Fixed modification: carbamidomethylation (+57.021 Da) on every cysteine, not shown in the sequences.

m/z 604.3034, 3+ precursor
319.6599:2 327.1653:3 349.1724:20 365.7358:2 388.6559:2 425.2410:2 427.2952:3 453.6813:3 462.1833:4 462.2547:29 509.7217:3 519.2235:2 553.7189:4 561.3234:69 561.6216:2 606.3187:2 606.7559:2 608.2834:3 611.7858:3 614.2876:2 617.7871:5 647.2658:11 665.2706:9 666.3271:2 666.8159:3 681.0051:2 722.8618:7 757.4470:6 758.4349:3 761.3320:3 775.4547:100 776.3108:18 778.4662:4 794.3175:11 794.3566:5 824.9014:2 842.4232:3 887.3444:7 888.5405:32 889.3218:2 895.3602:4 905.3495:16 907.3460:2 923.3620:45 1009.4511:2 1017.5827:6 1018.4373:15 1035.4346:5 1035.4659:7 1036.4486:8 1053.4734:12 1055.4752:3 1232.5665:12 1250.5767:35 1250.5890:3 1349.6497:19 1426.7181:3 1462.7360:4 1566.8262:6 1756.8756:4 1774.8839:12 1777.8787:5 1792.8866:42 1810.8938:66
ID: EDKYEEEIK[hydroxyisobutyryl]VLSDK
Confidence: strong
Modifications: hydroxyisobutyrylation on K9
Theoretical neutral mass: 1809.8884 Da
Precursor error: -0.0 ppm
Share of listed intensity explained: 77%
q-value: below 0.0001
From protein: Tropomyosin alpha-1 chain (Tpm1, P58771)
Residues: 218-231
Peak labels:
349.1724,y3
388.6559,b6-H2O^2
462.1833,b7^2
462.2547,y4
509.7217,b8-H2O^2
561.3234,y5
647.2658,b5-H2O
665.2706,b5
666.3271,b10-H2O^2
666.8159,b10-NH3^2
722.8618,b11-H2O^2
757.4470,y6-H2O
758.4349,y6-NH3
775.4547,y6
776.3108,b6-H2O
794.3175,b6
888.5405,y7
905.3495,b7-H2O
923.3620,b7
1017.5827,y8
1018.4373,b8-H2O
1036.4486,b8
1232.5665,b9-H2O
1250.5767,b9
1349.6497,b10
1462.7360,b11
1566.8262,y12
1810.8938,prec

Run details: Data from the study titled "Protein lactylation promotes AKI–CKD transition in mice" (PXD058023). Sample: Mus musculus. Proteolysis was carried out with trypsin. The instrument in this experiment was timsTOF Pro. Where isotope peaks gave a fragment's charge, it was converted to its singly charged m/z.